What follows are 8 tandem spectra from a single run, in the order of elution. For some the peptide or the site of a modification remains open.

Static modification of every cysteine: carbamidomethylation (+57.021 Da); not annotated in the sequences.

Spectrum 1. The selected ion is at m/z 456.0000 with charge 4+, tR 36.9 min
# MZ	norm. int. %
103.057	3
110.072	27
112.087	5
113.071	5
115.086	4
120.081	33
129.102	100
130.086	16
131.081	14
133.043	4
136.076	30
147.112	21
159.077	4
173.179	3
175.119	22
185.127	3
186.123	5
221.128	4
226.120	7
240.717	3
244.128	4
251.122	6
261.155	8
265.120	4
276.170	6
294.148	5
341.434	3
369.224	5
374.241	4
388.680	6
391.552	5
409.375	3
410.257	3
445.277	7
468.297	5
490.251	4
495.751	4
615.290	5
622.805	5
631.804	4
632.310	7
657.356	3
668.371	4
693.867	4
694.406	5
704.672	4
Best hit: GTFKVDGKEYHLAINK isolated at M+1 - almost certain
Calculated mass: 1818.9628 Da; Species: Homo sapiens
Ions assigned: 129.10 is y1-18 | 120.08 is immonium F | 136.08 is immonium Y | 110.07 is immonium H | 147.11 is y1 | 130.09 is y1-17 | 131.08 is y2^2 | 261.16 is y2 | 632.31 is b11^2 isotope | 445.28 is y4 | 276.17 is int(FK) | 186.12 is int(GK) | 622.81 is b11-18^2 | 391.55 is y10^3 | 693.87 is y12^2 | 374.24 is y3 | 244.13 is y2-17 | 631.80 is b11^2 | 159.08 is b2 | 185.13 is int(LA)

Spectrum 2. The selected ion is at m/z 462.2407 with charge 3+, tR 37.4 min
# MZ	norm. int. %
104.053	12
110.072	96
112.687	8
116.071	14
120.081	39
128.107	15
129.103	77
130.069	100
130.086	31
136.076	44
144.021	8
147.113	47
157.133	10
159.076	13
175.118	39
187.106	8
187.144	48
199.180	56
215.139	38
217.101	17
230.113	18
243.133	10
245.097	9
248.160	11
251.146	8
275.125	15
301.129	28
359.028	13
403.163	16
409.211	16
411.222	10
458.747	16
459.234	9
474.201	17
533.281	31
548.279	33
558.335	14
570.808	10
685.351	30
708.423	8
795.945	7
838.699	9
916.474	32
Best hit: [Delta:H(2)C(2)]-MSSAALIHHYTK - highly likely
Calculated mass: 1383.6969 Da; Error: +2.4 ppm; Species: Homo sapiens
Ions assigned: 130.07 is a1 | 110.07 is immonium H | 129.10 is y1-18 | 147.11 is y1 | 136.08 is immonium Y | 548.28 is y4 | 130.09 is y1-17 | 685.35 is y5 | 301.13 is int(HY) | 230.11 is int(SAA) | 217.10 is a2 | 474.20 is b5 | 403.16 is b4 | 275.13 is int(HH) | 116.07 is y2-17^2 | 159.08 is int(SA) | 104.05 is immonium M | 248.16 is y2 | 570.81 is y10^2 | 411.22 is y3 | 245.10 is b2

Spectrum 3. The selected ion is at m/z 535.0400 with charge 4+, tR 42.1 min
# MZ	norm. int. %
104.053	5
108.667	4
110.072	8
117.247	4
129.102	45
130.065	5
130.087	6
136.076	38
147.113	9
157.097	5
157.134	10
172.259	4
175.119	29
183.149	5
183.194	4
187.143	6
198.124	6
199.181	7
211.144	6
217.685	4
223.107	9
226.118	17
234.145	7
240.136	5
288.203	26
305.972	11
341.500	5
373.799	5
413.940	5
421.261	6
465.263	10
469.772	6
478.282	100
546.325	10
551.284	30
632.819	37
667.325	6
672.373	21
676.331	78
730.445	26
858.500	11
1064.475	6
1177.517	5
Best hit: LLKGEMLSYGDRQEVEIR isolated at M+1 - highly likely
Calculated mass: 2135.1045 Da; Species: Homo sapiens
Ions assigned: 676.33 is y11^2 | 136.08 is immonium Y | 632.82 is y10^2 | 551.28 is y9^2 | 175.12 is y1 | 288.20 is y2 | 672.37 is b6 | 465.26 is y7^2 | 199.18 is a2 | 667.33 is y11-18^2 | 104.05 is immonium M

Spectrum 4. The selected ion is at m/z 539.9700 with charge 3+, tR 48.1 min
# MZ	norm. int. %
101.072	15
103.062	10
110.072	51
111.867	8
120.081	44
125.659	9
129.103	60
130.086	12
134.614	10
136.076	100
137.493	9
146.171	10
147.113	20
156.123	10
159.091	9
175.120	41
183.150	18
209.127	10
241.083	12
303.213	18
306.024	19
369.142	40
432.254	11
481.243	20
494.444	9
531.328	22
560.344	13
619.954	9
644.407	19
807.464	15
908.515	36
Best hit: QEQIPLTYIVEKR isolated at M+1 - highly likely
Calculated mass: 1615.8934 Da; Species: Homo sapiens
Ions assigned: 136.08 is immonium Y | 175.12 is y1 | 369.14 is b3-17 | 908.52 is y7 | 531.33 is y4 | 481.24 is b4-18 | 644.41 is y5 | 303.21 is y2 | 807.46 is y6 | 101.07 is a1 | 241.08 is b2-17 | 432.25 is y3

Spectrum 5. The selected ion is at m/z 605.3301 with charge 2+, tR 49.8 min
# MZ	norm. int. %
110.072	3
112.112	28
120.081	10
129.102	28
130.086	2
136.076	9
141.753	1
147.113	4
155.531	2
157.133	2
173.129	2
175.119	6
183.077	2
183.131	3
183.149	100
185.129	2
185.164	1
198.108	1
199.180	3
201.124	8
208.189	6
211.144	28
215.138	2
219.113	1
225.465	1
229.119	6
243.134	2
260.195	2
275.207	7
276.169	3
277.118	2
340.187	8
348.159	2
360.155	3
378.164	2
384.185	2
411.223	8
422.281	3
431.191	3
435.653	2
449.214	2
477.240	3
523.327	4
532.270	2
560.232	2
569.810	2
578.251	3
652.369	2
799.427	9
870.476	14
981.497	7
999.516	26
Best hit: [Delta:H(2)C(2)]-ALEAFETFKK - about even
Ions assigned: 183.15 is a2 | 129.10 is y1-18 | 211.14 is b2 | 999.52 is y8 | 870.48 is y7 | 120.08 is immonium F | 799.43 is y6 | 340.19 is b3 | 411.22 is b4 | 981.50 is y8-18 | 275.21 is y2 | 523.33 is y4 | 147.11 is y1 | 276.17 is int(FK) | 422.28 is y3 | 360.16 is int(FET-18) | 277.12 is int(FE) | 130.09 is y1-17 | 532.27 is b9^2 | 215.14 is int(LE-28) | 378.16 is int(FET) | 652.37 is y5 | 243.13 is int(LE) | 219.11 is int(AF)

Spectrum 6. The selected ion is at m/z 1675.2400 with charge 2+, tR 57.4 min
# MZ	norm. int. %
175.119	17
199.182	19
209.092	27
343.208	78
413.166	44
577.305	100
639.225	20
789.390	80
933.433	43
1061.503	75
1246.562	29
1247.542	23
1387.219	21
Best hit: ILAPGEEENLEFEEDEEEGGAGAGSPDSFPAR isolated at M+1 - about even; or ILAPGEEEN[Deamidated]LEFEEDEEEGGAGAGSPDSFPAR - less likely
Ions assigned under the best match: 577.31 is y5 | 789.39 is y7 | 343.21 is y3 | 1061.50 is y11 | 413.17 is int(PGEE) | 933.43 is y9 | 1246.56 is y14 | 199.18 is a2 | 175.12 is y1

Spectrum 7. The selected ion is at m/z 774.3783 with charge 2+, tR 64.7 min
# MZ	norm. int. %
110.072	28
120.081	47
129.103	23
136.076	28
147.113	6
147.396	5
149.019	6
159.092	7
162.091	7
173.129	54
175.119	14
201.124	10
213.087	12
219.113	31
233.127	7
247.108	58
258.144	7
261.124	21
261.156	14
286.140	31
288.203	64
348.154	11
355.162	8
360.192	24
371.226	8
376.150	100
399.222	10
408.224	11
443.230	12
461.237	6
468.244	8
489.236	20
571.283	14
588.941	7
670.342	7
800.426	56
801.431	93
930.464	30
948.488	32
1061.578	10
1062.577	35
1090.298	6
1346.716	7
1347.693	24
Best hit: [Delta:H(2)C(2)]-YGELEPYVYFNK - highly likely
Calculated mass: 1546.7344 Da; Error: +4.9 ppm; Species: Homo sapiens
Ions assigned: 376.15 is b3 | 247.11 is b2 | 120.08 is immonium F | 219.11 is a2 | 930.46 is y7 | 136.08 is immonium Y | 360.19 is int(PYV) | 129.10 is y1-18 | 489.24 is b4 | 571.28 is y4 | 261.16 is y2 | 408.22 is y3 | 348.15 is a3 | 162.09 is a1 | 461.24 is a4 | 147.11 is y1

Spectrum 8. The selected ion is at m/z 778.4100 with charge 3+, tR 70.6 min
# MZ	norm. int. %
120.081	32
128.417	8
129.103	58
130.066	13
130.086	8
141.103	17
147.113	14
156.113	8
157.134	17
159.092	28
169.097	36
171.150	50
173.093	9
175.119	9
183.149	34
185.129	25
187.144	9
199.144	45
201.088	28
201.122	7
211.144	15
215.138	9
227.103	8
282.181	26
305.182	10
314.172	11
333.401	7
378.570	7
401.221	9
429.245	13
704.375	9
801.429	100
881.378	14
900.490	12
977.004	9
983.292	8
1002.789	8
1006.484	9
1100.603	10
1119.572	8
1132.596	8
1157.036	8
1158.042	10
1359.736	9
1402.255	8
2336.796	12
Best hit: VVLAEDCWMKSLVPLMGEVR isolated at M+1 - highly likely
Calculated mass: 2331.1789 Da; Species: Homo sapiens
Ions assigned: 801.43 is y7 | 171.15 is a2 | 199.14 is b2 | 159.09 is immonium W | 900.49 is y8 | 314.17 is int(LAE) | 1100.60 is y10 | 1359.74 is y12 | 704.38 is y6 | 401.22 is y7^2 | 175.12 is y1

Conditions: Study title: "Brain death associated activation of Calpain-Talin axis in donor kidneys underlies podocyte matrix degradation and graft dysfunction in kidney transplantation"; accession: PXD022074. The biological source of the sample is Homo sapiens. Recorded for this sample: run type: fraction series; material: kidney cortex biopsy, pooled; fraction: gel slice 16. The peptides result from digestion with trypsin. Acquired on Q Exactive HF.